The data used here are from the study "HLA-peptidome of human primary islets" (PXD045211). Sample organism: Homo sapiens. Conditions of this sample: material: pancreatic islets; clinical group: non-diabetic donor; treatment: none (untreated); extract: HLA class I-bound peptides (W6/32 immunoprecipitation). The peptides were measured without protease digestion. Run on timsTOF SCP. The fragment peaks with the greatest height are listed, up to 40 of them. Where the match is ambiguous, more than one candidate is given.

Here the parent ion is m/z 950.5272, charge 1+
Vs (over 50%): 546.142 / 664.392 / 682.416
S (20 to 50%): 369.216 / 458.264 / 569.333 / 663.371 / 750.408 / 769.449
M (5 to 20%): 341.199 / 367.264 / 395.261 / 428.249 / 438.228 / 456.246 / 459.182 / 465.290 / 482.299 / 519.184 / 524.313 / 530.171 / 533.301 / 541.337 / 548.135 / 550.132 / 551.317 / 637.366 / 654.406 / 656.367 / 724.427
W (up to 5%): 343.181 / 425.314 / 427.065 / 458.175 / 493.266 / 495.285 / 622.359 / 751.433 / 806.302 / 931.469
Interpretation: SISPALLSY (confident)
Modifications: none
Intensity explained: 46%
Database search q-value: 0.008
From protein: Pumilio homolog 3 (PUM3, Q15397)
Position in protein: 485-493
Order not shown by the fragments: S1-I2, P4-A5
Annotated peaks: 369.216 [internal-ISPA] | 395.261 [internal-PALL] | 428.249 [a5+] | 456.246 [b5+] | 482.299 [internal-PALLS] | 495.285 [y4+] | 541.337 [a6+] | 551.317 [b6-H2O+] | 569.333 [b6+] | 663.371 [y6+] | 682.416 [b7+] | 750.408 [y7+] | 751.433 [b8-H2O+] | 769.449 [b8+]